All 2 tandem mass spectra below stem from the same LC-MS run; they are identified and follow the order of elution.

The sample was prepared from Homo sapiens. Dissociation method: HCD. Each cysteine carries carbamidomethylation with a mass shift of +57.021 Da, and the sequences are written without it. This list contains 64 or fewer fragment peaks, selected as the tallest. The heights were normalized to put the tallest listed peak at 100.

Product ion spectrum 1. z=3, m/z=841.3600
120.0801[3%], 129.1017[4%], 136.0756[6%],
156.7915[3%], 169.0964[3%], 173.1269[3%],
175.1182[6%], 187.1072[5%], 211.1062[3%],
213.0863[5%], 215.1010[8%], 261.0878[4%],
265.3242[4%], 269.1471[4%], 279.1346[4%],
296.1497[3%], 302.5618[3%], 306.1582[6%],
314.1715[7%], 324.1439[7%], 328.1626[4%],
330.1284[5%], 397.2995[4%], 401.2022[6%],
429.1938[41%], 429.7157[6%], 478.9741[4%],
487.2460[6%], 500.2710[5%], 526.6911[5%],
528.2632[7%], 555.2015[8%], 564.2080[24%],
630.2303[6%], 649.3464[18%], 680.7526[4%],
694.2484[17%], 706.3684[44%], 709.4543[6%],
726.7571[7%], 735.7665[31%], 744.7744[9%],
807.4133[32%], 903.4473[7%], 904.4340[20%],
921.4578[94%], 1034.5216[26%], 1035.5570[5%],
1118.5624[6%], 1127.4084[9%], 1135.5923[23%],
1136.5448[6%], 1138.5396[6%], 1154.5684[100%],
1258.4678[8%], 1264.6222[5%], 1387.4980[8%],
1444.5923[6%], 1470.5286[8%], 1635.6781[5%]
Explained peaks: 120.0801 -> Imm-F, 136.0756 -> Imm-Y, 175.1182 -> y1, 261.0878 -> internal ME, 306.1582 -> y2, 649.3464 -> y5, 706.3684 -> y6, 807.4133 -> y7, 903.4473 -> y8-H2O, 904.4340 -> y8-NH3, 921.4578 -> y8, 1118.5624 -> y10-NH3, 1135.5923 -> y10, 1264.6222 -> y11
Leading candidate: (-17.03)-QHCHYCGGSGMETINTGPFVMR [0.90]
Chemical formula: C105H156N32O33S4; Explained intensity: 37%

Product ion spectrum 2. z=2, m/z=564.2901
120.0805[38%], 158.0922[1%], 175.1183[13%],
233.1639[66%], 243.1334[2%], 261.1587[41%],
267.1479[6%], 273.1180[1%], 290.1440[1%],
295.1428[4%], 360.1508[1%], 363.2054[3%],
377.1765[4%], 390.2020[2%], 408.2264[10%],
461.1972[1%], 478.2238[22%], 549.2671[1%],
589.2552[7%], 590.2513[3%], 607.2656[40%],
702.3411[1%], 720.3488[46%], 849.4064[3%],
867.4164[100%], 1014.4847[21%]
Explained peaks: 120.0805 -> Imm-F, 158.0922 -> y1-NH3, 175.1183 -> y1, 233.1639 -> a2, 243.1334 -> internal LE, 261.1587 -> b2, 267.1479 -> internal FF-CO, 273.1180 -> y2-NH3, 290.1440 -> y2, 295.1428 -> internal FF, 360.1508 -> y3-NH3, 377.1765 -> y3, 390.2020 -> internal FLE, 408.2264 -> b3, 461.1972 -> y4-NH3, 478.2238 -> y4, 589.2552 -> y5-H2O, 607.2656 -> y5, 702.3411 -> y6-H2O, 720.3488 -> y6, 849.4064 -> y7-H2O, 867.4164 -> y7, 1014.4847 -> y8
Leading candidate: IFFLETSDR [0.99]
Chemical formula: C52H78N12O16; Explained intensity: 98%